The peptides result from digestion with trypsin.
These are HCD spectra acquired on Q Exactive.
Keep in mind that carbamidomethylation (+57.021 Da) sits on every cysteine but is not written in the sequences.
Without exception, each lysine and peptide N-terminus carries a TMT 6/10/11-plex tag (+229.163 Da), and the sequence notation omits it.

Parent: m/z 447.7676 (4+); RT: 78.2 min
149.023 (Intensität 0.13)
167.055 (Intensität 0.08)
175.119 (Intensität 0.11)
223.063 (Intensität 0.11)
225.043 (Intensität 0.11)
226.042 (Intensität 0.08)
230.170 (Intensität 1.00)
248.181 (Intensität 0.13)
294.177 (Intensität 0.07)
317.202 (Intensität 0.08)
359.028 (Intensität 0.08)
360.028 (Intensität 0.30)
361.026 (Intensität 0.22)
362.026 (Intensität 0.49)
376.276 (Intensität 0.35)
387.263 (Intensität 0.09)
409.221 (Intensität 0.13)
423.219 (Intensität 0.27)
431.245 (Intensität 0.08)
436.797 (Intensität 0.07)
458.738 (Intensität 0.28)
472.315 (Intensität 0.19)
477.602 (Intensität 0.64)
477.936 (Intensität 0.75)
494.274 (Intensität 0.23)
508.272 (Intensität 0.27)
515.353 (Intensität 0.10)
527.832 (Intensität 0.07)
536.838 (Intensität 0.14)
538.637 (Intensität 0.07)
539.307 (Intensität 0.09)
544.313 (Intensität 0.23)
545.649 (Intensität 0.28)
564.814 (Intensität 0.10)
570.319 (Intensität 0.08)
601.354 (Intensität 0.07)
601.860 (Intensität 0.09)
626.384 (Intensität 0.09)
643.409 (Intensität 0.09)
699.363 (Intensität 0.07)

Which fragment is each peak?
m/z 230.170: cleaved tag
m/z 294.177: b3^2
m/z 317.202: b1
m/z 376.276: y1
m/z 387.263: y4^2
m/z 423.219: b5^2
m/z 431.245: b2
m/z 436.797: y5^2
m/z 458.738: b6^2
m/z 472.315: y6^2
m/z 508.272: b7^2
m/z 515.353: y2-NH3
m/z 527.832: y7-H2O^2
m/z 536.838: y7^2
m/z 564.814: b8^2
m/z 570.319: b3-NH3
m/z 601.354: y8^2
m/z 601.860: y8^2+i
m/z 643.409: y3-NH3
m/z 699.363: b4-NH3

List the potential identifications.
SNREEAVLQRK (99%)

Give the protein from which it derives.
Polyphosphoinositide phosphatase (FIG4, Q92562), residues 730 to 740.

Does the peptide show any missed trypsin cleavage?
After R3 and R10; 2 in total.

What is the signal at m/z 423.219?
That's b5^2 at m/z 423.219, in other words the first 5 residues (SNREE), charge 2+.

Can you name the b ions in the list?
b1, b2, b3, b5, b6, b7 and b8.